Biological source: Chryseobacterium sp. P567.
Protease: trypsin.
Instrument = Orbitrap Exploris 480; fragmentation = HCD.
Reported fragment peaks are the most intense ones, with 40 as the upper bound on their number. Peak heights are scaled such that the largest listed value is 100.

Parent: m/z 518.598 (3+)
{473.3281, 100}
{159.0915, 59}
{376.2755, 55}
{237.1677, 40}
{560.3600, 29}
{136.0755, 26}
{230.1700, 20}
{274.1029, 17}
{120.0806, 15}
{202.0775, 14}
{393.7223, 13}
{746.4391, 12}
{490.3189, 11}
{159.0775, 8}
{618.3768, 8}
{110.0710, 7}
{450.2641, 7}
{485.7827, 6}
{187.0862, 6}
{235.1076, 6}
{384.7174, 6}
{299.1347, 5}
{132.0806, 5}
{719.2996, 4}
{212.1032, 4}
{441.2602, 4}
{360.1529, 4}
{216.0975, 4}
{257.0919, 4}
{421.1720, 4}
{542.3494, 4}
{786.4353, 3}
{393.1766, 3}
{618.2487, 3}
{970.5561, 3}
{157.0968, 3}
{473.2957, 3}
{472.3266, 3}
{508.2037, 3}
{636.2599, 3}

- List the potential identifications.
  TGDFSQTAWSPK(tmt)
How sure: 99%
Alternative assignments: none

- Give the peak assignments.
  [(376.2755, "y1"), (473.3281, "y2"), (237.1677, "y2(2+)"), (560.3600, "y3"), (746.4391, "y4"), (159.0775, "b2"), (274.1029, "b3"), (421.1720, "b4"), (508.2037, "b5"), (636.2599, "b6"), (542.3494, "y3-18"), (618.2487, "b6-18"), (719.2996, "b7-18"), (393.1766, "a4"), (216.0975, "int SQ"), (235.1076, "int FS"), (120.0806, "F immonium"), (159.0915, "W immonium"), (230.1700, "intact tag")]

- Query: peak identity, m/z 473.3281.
  The ion y2 accounts for m/z 473.3281: the last 2 residues (PK), charge 1+.

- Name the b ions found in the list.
  b2, b3, b4, b5 and b6.

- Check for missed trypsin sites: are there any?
  None were missed.

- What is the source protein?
  TonB-dependent siderophore receptor (EU348_10515, A0A411DMP3, Chryseobacterium indologenes), residues 569 to 580.